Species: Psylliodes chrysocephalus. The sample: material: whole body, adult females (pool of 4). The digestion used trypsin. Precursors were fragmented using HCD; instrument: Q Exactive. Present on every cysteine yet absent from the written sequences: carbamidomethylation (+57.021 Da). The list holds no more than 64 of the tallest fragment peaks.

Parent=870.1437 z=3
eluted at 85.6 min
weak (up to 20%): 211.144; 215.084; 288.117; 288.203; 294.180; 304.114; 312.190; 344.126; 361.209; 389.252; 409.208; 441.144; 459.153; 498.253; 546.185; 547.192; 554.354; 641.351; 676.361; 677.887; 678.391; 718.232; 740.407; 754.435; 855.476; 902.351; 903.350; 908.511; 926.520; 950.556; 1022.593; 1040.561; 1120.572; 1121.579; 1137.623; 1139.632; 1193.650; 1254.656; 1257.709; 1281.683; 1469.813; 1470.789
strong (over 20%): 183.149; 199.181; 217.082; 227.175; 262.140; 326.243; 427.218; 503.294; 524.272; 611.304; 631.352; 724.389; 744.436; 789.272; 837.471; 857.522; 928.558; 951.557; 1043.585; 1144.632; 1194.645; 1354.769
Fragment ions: 288.20 [y2 +IR], 389.25 [y3 +T], 503.29 [y4 +N], 631.35 [y5 +Q], 744.44 [y6 +I], 857.52 [y7 +I], 928.56 [y8 +A], 1043.59 [y9 +D], 1144.63 [y10 +T], 1257.71 [y11 +L], 1354.77 [y12 +P], 677.89 [y12^2+], 227.18 [b2 +IL], 326.24 [b3 +V], 554.35 [b5 +LD], 754.44 [b7 +EA], 855.48 [b8 +T], 926.52 [b9 +A], 1040.56 [b10 +N], 1139.63 [b11 +V], 1254.66 [b12 +D], 837.47 [b8-H2O], 908.51 [b9-H2O], 199.18 [a2], 183.15 [int PL-CO], 211.14 [int PL], 217.08 [int TD], 288.12 [int TDA], 294.18 [int PLT-H2O], 312.19 [int PLT], 427.22 [int DPLT], 498.25 [int PLTDA], 678.39 [y12^2+ isotope]
Likeliest peptide: ILVLDEATANVDPLTDAIIQNTIR [0.99]
Molecular formula: C114H194N30O39; Matched intensity: 62%; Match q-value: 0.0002; Source protein: Multidrug resistance-associated protein lethal(2)03659 (PSYICH_LOCUS5861, A0A9P0CVS0); Neutral mass: 2607.409 Da; Residues the ladder does not order: L4-D5, E6-A7, I23-R24